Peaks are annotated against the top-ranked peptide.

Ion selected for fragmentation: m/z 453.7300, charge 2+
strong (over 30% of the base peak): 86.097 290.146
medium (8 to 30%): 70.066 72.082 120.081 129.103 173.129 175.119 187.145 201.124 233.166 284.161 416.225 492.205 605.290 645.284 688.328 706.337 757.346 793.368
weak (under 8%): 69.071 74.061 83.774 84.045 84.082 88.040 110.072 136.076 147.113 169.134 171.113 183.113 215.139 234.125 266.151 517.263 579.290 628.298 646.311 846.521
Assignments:
175.119	y1 +R
290.146	y2 +D
492.205	y4 +SD
605.290	y5 +I
706.337	y6 +T
793.368	y7 +S
201.124	b2 +IS
688.328	y6-H2O
183.113	b2-H2O
284.161	b3-H2O
173.129	a2
187.145	int(TI-CO)
215.139	int(TI)
74.061	imm. T
86.097	imm. L/I
88.040	imm. D
Interpretation: ISTISDDR (prob. 0.99)
Mods: none | Formula: C36H63N11O16 | Error: +0.0 ppm | Explained intensity: 66% | Protein match: ATP citrate synthase (acl1, A0A8S8ZNB4) | Location: 401-408 | Measured neutral mass: 905.445 Da | Order not shown by the fragments: S5-D6

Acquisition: Source species: Sordaria macrospora. Sample conditions: material: mycelium; medium: Sordaria Westergaard's medium with 50 nM biotin and 40 mg/L arginine; time: 4 days growth; treatment: biotin boost 10 µM, 30 min; extract: biotin affinity purification (Strep-Tactin). The protein sample was treated with trypsin for digestion. Acquisition was done on Q Exactive HF. These are deconvoluted peaks, so an ion of higher charge, the precursor included, can appear at its 1+ m/z.